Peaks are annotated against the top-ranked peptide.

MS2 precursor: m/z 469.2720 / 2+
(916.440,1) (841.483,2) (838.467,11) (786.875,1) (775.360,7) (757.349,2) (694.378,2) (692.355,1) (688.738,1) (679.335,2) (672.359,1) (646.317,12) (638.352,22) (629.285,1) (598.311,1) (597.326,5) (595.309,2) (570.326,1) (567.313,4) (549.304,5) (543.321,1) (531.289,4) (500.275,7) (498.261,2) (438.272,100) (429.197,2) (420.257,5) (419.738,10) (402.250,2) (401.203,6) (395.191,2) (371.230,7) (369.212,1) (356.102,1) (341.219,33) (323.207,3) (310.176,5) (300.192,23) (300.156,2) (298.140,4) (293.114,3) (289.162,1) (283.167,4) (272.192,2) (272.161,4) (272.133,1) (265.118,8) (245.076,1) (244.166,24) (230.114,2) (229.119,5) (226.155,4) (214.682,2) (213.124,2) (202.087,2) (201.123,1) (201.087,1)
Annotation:
- y2+ +PK, 244.17
- y3+ +P, 341.22
- y4+ +P, 438.27
- y5+ +E, 567.31
- y6+ +A, 638.35
- y7+ +K[+72.0211], 838.47
- y7++, 419.74
- b2+ +VK[+72.0211], 300.19
- b3+ +A, 371.23
- b4+ +E, 500.28
- b5+ +P, 597.33
- b6+ +P, 694.38
- y2-H2O+, 226.16
- y3-H2O+, 323.21
- y5-H2O+, 549.30
- b2-NH3+, 283.17
- internal AE, 201.09
- internal K[+72.0211]A, 272.16
- internal AEP, 298.14
- internal AEPP, 395.19
- internal K[+72.0211]AE, 401.20
Top candidate: VK[+72.0211]AEPPPK
Posterior probability: 0.75
Could also be: something else [0.25]
Precursor neutral mass: 936.529 Da

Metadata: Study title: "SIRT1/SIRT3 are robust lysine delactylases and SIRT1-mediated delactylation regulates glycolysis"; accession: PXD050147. Origin (species): Homo sapiens. HepG2 cell lysates were digested in solution with trypsin. Peptides were enriched with pan anti-Kla or pan anti-Kac antibody beads in NETN buffer, eluted with 0.1% TFA, and analysed label-free on a Q Exactive HF. Conditions of this sample: strain: HepG2; material: cells; health: hepatoblastoma; genotype: SIRT1 knockout; extract: lysine lactylation peptide enrichment (pan anti-Kla). Enzyme: trypsin. Instrument: Q Exactive HF; fragmentation: HCD.